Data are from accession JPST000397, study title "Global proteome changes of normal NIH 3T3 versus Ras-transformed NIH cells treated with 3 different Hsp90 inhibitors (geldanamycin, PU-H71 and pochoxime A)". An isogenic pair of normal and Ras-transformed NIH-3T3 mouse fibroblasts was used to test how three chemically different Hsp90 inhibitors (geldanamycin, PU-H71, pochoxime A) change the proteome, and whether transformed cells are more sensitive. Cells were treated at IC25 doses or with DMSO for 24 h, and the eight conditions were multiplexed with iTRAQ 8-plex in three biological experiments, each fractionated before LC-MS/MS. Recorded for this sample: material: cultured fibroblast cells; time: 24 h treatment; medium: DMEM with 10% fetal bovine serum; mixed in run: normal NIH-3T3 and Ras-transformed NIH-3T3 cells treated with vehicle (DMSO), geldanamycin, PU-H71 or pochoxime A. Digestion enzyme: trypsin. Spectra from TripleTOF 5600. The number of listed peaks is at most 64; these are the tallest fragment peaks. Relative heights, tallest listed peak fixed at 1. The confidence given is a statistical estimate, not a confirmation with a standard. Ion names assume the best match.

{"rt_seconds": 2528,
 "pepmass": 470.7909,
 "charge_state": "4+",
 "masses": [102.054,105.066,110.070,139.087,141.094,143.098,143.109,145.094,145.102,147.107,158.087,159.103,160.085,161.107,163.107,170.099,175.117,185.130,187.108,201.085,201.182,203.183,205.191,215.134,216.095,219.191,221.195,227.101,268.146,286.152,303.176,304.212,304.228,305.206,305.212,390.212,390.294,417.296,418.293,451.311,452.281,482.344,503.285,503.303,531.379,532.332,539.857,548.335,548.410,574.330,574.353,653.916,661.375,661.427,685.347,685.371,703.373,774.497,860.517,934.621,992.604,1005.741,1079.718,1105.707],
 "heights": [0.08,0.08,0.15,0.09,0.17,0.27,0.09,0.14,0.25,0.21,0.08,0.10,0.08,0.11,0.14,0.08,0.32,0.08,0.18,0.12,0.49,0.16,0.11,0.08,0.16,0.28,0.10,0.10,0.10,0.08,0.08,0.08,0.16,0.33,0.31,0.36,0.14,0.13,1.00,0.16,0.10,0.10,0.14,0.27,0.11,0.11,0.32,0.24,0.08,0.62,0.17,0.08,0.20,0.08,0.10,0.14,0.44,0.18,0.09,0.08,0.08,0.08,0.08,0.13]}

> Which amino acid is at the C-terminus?
Arginine, written R.

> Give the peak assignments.
ion	m/z
y1 +R	175.117
y2 +Q	303.176
y3 +S	390.212
y4 +L	503.285
y5 +A	574.330
y6 +E	703.373
b1 +(itraq8)-L	418.293
b2 +L	531.379
b3^2 +K(itraq8)	482.344
b4^2 +D	539.857
b6^2 +VE	653.916
y2-NH3	286.152
y6-H2O	685.371
a1	390.294
imm. E	102.054
tag ion	305.212

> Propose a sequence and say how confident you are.
(itraq8)-LLK(itraq8)DVEALSQR
ID confidence: 0.99
Other contenders: n/a

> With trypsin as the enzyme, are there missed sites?
n = 1; after K3.

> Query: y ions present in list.
y1, y2, y3, y4, y5 and y6.